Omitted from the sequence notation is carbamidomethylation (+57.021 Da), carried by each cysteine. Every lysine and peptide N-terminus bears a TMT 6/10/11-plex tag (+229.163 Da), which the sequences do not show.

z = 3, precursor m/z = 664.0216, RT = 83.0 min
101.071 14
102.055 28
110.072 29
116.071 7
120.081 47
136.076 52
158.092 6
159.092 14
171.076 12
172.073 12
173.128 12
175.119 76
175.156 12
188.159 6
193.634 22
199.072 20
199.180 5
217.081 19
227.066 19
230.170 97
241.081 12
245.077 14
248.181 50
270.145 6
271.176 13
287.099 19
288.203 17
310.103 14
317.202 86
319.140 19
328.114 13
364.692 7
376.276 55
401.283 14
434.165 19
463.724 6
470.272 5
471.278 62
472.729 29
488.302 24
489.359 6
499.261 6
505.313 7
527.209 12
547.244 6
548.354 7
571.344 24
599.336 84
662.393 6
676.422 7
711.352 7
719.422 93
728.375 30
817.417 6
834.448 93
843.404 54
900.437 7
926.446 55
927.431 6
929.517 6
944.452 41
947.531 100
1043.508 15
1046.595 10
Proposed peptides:
* SPGQEDTVLN[Deamidated]GNFIIR (confidence 99%)
Modifications: deamidation on N10
Calculated mass: 1989.0370 Da
Bonds covered: 14 of 15
Protein's organism: Felis catus
Residues whose order the peaks leave open: P2-G3
Peak annotations:
101.07	immonium Q
102.06	immonium E
120.08	immonium F
158.09	y1-NH3
172.07	int. GN
175.12	y1
199.07	int. DT-H2O
217.08	int. DT
227.07	int. ED-H2O
230.17	whole tag
245.08	int. ED
271.18	y2-NH3
287.10	int. N[Deamidated]GN
288.20	y2
317.20	b1
319.14	int. GNF
401.28	y3
434.17	int. N[Deamidated]GNF
471.28	b3
527.21	int. PGQED
548.35	y4
571.34	a4
599.34	b4
662.39	y5
711.35	b5-NH3
719.42	y6
728.38	b5
817.42	y7-NH3
834.45	y7
843.40	b6
926.45	b7-H2O
927.43	b7-NH3
944.45	b7
947.53	y8
1043.51	b8
1046.60	y9

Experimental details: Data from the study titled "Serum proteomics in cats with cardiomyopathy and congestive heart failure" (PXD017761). Organism(s): Felis catus. Experimental condition: material: serum. The proteins had been digested by trypsin. Data acquired on Q Exactive.